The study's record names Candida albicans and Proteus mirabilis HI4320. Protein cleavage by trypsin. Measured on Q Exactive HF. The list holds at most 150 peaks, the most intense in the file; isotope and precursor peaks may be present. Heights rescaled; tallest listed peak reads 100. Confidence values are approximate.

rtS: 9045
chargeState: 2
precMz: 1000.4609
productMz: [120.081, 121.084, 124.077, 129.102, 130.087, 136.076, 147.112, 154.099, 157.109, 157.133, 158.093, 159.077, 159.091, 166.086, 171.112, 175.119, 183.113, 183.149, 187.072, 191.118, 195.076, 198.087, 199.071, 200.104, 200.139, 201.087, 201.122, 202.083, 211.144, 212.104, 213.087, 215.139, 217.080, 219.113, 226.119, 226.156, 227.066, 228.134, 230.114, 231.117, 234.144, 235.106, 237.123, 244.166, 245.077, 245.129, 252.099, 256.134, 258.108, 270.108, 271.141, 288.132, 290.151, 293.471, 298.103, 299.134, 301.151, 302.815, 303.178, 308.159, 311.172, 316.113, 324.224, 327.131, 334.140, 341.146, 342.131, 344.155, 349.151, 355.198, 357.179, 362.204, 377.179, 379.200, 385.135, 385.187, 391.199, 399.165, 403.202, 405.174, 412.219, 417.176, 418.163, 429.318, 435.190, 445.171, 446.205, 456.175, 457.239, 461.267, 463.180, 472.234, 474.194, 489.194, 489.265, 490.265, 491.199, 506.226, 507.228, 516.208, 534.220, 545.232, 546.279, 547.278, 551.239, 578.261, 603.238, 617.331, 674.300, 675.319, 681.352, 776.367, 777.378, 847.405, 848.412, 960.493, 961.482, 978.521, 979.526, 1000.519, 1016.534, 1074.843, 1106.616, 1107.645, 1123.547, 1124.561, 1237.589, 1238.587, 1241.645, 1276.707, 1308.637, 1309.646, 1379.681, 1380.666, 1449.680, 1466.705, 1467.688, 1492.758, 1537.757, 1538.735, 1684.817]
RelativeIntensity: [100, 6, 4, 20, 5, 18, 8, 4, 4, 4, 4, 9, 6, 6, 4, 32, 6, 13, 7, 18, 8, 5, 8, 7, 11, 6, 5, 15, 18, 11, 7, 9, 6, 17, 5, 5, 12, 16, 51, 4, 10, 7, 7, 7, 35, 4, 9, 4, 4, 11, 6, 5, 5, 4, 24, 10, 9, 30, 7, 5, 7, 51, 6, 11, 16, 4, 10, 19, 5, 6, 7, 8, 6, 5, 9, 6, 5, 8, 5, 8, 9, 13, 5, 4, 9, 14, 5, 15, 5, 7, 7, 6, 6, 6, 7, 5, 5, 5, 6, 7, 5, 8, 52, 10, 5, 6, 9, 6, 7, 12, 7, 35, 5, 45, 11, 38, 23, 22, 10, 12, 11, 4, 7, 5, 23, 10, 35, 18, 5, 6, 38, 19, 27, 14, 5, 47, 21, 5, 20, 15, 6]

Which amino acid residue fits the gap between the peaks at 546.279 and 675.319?
Peak-to-peak difference 129.040; matches glutamate (E), residue mass 129.043.

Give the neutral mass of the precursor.
The neutral mass is 1998.907 Da, from (m/z − 1.00728) × 2.

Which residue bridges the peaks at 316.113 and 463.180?
It works out to 147.067, which fits phenylalanine (F) (residue mass 147.068).

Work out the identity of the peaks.
175.119,y1 +R
303.178,y2 +Q
489.265,y3 +W
546.279,y4 +G
675.319,y5 +E
776.367,y6 +T
847.405,y7 +A
960.493,y8 +L
1123.547,y9 +Y
1237.589,y10 +N
1308.637,y11 +A
1379.681,y12 +A
1466.705,y13 +S
1537.757,y14 +A
1684.817,y15 +F
245.077,b2 +ED
316.113,b3 +A
463.180,b4 +F
534.220,b5 +A
157.109,y1-18
158.093,y1-17
472.234,y3-17
1449.680,y13-17
227.066,b2-18
298.103,b3-18
445.171,b4-18
516.208,b5-18
603.238,b6-18
217.080,a2
435.190,a4
506.226,a5
159.077,internal AS
187.072,internal DA
191.118,internal AF-28
212.104,internal ASA-18
219.113,internal AF
230.114,internal ASA
290.151,internal AFA
301.151,internal ASAA
334.140,internal DAF
344.155,internal SAAN
349.151,internal ANY
391.199,internal NYL
405.174,internal DAFA
120.081,imm. F
136.076,imm. Y
159.091,imm. W
121.084,imm. F 13C
231.117,internal ASA 13C
547.278,y4 13C
848.412,y7 13C
1238.587,y10 13C
1309.646,y11 13C

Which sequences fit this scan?
EDAFASAANYLATEGWQR [very strong]

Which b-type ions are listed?
b2, b3, b4 and b5.